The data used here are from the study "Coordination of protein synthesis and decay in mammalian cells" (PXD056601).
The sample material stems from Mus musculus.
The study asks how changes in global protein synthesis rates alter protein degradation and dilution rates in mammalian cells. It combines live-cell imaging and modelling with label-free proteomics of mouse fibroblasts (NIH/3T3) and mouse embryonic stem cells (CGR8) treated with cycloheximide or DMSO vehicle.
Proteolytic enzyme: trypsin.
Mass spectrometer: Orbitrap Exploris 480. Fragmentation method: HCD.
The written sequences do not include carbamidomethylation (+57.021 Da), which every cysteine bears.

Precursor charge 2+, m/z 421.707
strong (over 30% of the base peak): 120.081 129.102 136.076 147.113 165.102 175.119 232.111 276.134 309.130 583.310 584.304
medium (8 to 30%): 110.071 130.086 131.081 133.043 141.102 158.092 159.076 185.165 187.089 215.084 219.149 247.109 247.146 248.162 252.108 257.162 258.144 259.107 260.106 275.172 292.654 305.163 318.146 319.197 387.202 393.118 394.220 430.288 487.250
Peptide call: CVYTATK, 0.95
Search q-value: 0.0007 | Protein: Embigin (Emb, P21995)
Annotation: y(1) 147.11 | y(2) 248.16 | y(3) 319.20 | y(5) 583.31 | b(2) 260.11 | y(1)-H2O 129.10 | y(1)-NH3 130.09 | a(1) 133.04 | a(2) 232.11 | imm(Y) 136.08